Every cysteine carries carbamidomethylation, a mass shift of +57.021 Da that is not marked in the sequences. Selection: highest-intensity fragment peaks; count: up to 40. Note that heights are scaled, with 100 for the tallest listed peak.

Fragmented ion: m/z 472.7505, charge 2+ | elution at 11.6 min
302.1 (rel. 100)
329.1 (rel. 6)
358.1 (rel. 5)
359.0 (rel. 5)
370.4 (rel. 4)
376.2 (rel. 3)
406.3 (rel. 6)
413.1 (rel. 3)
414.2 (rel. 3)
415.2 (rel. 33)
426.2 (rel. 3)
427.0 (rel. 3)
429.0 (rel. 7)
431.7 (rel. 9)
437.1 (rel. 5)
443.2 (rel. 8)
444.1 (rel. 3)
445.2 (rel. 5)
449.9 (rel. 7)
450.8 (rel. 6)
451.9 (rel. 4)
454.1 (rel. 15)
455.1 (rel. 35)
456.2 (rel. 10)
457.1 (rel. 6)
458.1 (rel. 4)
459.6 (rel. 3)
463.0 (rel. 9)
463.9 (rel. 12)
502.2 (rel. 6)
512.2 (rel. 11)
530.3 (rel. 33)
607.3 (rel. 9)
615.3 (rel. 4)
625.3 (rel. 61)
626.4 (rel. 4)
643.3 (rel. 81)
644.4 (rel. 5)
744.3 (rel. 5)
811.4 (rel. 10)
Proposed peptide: TVELSIPAD
ID confidence: 99%
Modifications: none
Molecular formula: C41H69N9O16
Calculated monoisotopic mass: 943.4862 Da
Error: +0.2 ppm
Intensity explained: 66%
Cleavages seen: 5 of 8
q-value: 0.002
Protein: Acetyl-CoA carboxylase 1 (Acaca, Q5SWU9)
Position in protein: 1991-1999
Precursor neutral mass: 943.486 Da
Order taken from the database: T1-V2, E3-L4, P7-A8
Peak assignments:
302.1 (rel. 100) (y3 or a3)
329.1 (rel. 6) (none)
358.1 (rel. 5) (none)
359.0 (rel. 5) (none)
370.4 (rel. 4) (none)
376.2 (rel. 3) (none)
406.3 (rel. 6) (none)
413.1 (rel. 3) (none)
414.2 (rel. 3) (none)
415.2 (rel. 33) (y4)
426.2 (rel. 3) (none)
427.0 (rel. 3) (none)
429.0 (rel. 7) (none)
431.7 (rel. 9) (none)
437.1 (rel. 5) (none)
443.2 (rel. 8) (b4)
444.1 (rel. 3) (b4 13C)
445.2 (rel. 5) (none)
449.9 (rel. 7) (none)
450.8 (rel. 6) (none)
451.9 (rel. 4) (none)
454.1 (rel. 15) (none)
455.1 (rel. 35) (none)
456.2 (rel. 10) (none)
457.1 (rel. 6) (none)
458.1 (rel. 4) (none)
459.6 (rel. 3) (none)
463.0 (rel. 9) (none)
463.9 (rel. 12) (parent-H2O++)
502.2 (rel. 6) (none)
512.2 (rel. 11) (b5-H2O)
530.3 (rel. 33) (b5)
607.3 (rel. 9) (none)
615.3 (rel. 4) (none)
625.3 (rel. 61) (b6-H2O)
626.4 (rel. 4) (b6-H2O 13C)
643.3 (rel. 81) (b6)
644.4 (rel. 5) (b6 13C)
744.3 (rel. 5) (y7)
811.4 (rel. 10) (b8)

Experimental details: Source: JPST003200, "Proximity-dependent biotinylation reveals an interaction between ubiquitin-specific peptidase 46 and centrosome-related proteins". The sample originates from Mus musculus. The study maps the protein neighbourhood of the deubiquitinase USP46 by proximity-dependent biotinylation (BioID). Neuro2a cells with a knock-in of wild-type or ΔK92 USP46 fused to the BirA(R118G) biotin ligase were treated with biotin. Biotinylated proteins were pulled down with streptavidin and compared with those from intact Neuro2a cells. Experimental condition: strain: Neuro2a; material: cells; treatment: biotin; extract: streptavidin pull-down, SDS-PAGE gel slice, in-gel trypsin digest; method: nanoLC C18, LTQ-Orbitrap Velos Pro, data-dependent CID. Digestion of the proteins employed trypsin. Fragment m/z values are accurate only to about 0.5.